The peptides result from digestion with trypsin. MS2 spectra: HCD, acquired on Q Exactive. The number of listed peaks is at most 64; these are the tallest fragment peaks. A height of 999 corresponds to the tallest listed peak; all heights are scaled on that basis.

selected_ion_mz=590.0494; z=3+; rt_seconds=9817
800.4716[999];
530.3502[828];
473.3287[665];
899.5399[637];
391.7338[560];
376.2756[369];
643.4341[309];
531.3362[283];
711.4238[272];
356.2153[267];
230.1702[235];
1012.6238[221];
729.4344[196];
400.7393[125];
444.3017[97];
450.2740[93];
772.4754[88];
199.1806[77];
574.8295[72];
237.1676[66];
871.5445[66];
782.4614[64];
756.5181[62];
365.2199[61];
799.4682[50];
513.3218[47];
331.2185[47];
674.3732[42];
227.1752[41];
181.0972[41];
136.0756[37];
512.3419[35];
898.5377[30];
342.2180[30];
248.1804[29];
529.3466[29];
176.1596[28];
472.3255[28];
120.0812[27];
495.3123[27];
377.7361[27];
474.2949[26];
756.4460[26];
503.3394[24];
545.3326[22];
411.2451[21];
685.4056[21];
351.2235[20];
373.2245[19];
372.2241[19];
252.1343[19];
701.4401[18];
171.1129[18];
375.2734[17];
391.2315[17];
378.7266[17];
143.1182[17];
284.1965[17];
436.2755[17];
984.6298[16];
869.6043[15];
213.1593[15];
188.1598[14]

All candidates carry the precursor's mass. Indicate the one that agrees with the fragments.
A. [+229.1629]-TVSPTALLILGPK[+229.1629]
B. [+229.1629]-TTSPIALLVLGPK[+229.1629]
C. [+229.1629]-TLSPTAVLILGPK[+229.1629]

Result: C, [+229.1629]-TLSPTAVLILGPK[+229.1629]. Match counts for b and y ions: 10 for A, 8 for B and 14 for C.

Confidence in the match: high
Peaks accounted for:
mz,ion
143.12,internal-AV-CO
171.11,internal-AV
199.18,internal-LI-CO
213.16,internal-VL
227.18,internal-LI
230.17,cleaved tag
237.17,y2 2+
284.20,internal-AVL
331.22,b1
376.28,y1
444.30,b2
473.33,y2
503.34,a3
512.34,y3-H2O
513.32,b3-H2O
530.35,y3
531.34,b3
643.43,y4
701.44,a5
711.42,b5-H2O
729.43,b5
756.52,y5
772.48,a6
782.46,b6-H2O
800.47,b6
869.60,y6
871.54,a7
899.54,b7
984.63,a8
1012.62,b8